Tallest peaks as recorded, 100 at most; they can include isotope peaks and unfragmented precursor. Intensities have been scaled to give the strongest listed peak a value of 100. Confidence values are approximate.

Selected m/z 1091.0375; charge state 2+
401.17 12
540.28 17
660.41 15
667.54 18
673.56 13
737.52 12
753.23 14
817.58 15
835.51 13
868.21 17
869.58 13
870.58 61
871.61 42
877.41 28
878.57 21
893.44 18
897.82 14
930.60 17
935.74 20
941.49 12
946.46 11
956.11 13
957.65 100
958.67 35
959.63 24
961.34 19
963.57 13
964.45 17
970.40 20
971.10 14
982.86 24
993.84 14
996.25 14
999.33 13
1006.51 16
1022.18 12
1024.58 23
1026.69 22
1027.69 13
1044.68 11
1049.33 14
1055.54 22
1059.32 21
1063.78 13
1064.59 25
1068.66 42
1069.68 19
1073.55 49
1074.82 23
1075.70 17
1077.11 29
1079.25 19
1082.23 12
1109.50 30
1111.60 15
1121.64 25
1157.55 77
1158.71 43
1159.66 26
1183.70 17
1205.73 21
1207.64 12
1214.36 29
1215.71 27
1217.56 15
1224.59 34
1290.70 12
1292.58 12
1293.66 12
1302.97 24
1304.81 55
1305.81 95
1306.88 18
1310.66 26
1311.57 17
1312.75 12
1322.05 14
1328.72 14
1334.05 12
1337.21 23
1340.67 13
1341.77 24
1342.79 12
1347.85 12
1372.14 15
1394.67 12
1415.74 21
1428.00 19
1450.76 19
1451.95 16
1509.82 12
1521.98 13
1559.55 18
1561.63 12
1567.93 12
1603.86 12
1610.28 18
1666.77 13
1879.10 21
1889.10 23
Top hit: IELSDDGFFAESPILEDGVK 99%
Precursor mass error: +3.6 ppm | Intensity explained: 28% | Bond coverage: 7 of 19 | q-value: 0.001 | Observed mass: 2180.060 Da
What each peak is:
660.41: y6
870.58: y8
957.65: y9
1157.55: y11
1304.81: y12
673.56: b6
877.41: b8
1024.58: b9
1224.59: b11
1879.10: b17
401.17: y4-NH3
540.28: b5-H2O
1006.51: b9-H2O
1293.66: b12-H2O
1082.23: precursor-H2O++
871.61: y8 isotope
958.67: y9 isotope
1158.71: y11 isotope

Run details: The study covers Bathymodiolus thermophilus and Bathymodiolus azoricus. Conditions of this sample: material: gill tissue. The protease here was trypsin. Fragment tolerance: 0.5 m/z.